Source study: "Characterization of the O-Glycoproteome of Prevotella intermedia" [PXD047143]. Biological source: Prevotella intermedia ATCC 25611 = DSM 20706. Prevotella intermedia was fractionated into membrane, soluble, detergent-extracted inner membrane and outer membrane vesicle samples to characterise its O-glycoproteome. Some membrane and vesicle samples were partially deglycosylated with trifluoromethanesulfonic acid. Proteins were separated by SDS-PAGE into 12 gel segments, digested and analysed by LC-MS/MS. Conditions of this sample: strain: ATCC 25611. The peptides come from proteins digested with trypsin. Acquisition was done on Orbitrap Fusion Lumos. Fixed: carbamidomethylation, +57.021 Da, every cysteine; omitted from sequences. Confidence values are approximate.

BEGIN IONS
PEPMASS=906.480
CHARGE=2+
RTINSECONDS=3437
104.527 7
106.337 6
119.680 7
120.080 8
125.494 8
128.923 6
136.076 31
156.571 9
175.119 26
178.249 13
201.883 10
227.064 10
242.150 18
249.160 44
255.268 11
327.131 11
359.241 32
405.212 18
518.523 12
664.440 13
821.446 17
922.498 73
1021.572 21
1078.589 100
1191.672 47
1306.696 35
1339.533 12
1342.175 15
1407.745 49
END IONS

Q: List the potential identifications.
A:
* YLQTDLGVTSLFDAIR - 0.99

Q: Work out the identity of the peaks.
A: 175.119: y1 | 359.241: y3 | 821.446: y7 | 922.498: y8 | 1021.572: y9 | 1078.589: y10 | 1191.672: y11 | 1306.696: y12 | 1407.745: y13 | 405.212: b3 | 249.160: a2 | 242.150: LQ internal | 120.080: F immonium | 136.076: Y immonium

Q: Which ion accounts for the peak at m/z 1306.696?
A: m/z 1306.696 is labelled y12, which refers to the last 12 residues (DLGVTSLFDAIR), charge 1+.

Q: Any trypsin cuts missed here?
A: No site was missed.